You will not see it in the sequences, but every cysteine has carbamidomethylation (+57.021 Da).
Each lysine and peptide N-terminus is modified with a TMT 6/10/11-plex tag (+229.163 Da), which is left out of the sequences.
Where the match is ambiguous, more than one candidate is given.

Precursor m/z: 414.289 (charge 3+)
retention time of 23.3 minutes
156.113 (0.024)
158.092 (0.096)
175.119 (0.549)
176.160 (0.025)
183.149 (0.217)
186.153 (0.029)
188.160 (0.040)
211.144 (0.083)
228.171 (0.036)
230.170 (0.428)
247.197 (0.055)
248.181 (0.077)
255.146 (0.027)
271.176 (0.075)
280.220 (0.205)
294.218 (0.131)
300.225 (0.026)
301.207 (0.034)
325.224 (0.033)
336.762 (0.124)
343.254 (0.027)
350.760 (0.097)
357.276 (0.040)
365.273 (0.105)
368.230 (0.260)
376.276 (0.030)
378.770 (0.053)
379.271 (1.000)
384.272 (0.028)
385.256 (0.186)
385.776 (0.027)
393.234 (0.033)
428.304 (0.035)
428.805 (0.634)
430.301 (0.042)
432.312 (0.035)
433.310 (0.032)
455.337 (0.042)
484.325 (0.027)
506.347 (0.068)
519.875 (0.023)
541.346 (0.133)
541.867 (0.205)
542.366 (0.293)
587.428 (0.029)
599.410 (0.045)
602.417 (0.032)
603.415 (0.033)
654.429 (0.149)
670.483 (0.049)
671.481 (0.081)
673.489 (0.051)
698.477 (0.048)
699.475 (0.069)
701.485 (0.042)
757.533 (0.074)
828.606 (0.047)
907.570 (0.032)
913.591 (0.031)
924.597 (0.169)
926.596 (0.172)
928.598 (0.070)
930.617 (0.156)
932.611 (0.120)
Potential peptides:
  KLGVPIR (secure)
PTMs: only the fixed ones
Molecular formula: C52[13C]8H107N13[15N]2O12
Theoretical neutral mass: 1239.8433 Da
Matched intensity: 57%
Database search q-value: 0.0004
Stretches of unproven order: P5-I6
Marked peaks:
* 158.092 = y1-17
* 175.119 = y1
* 183.149 = int. PI-28
* 211.144 = int. PI
* 230.170 = whole tag
* 271.176 = y5^2
* 294.218 = b1^2
* 350.760 = b2^2
* 368.230 = y3-17
* 379.271 = b3^2
* 385.256 = y3
* 428.805 = b4^2
* 484.325 = y4
* 541.346 = y5
* 587.428 = b1
* 654.429 = y6
* 757.533 = b3

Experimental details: organism=Rattus norvegicus. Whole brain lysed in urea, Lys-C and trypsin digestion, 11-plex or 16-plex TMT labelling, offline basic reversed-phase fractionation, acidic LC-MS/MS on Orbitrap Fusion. The protease here was trypsin. Precursors were fragmented using HCD; instrument: Orbitrap Fusion.